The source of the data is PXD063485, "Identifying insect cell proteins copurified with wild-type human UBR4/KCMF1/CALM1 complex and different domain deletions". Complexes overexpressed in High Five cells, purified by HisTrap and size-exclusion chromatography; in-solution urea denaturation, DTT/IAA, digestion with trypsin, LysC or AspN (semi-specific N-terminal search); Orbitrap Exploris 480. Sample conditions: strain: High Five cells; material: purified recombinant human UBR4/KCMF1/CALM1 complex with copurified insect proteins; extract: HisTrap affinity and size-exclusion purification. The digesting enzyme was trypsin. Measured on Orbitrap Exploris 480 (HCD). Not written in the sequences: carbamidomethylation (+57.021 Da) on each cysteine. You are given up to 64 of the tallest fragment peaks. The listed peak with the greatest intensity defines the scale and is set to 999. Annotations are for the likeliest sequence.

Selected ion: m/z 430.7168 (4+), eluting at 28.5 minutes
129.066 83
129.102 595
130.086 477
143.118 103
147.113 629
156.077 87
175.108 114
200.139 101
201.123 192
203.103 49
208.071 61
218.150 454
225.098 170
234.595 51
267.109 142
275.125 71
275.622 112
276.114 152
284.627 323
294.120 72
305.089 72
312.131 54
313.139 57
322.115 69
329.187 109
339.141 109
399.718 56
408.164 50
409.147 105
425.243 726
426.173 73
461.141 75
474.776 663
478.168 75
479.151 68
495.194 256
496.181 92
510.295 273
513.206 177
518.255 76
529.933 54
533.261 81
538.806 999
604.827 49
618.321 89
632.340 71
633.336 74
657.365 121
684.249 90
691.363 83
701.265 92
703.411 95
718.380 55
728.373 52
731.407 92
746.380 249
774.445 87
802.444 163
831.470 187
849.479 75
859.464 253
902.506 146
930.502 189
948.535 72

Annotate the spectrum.
147.113,y1
218.150,y2
849.479,y8
425.243,y8²⁺
474.776,y9²⁺
510.295,y10²⁺
538.806,y11²⁺
691.363,y14²⁺
339.141,b3
426.173,b4
513.206,b5
701.265,b7
129.102,y1-H2O
130.086,y1-NH3
200.139,y2-H2O
201.123,y2-NH3
831.470,y8-H2O
322.115,b3-NH3
408.164,b4-H2O
409.147,b4-NH3
495.194,b5-H2O
496.181,b5-NH3
129.066,int(GA)
225.098,int(SH)
294.120,int(SHS-H2O)
312.131,int(SHS)

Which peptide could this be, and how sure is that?
NSHSSMGAVSRTSSIAK
Match confidence: almost certain

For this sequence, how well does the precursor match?
The mass error is +0.6 ppm, as the calculated m/z is 430.7165.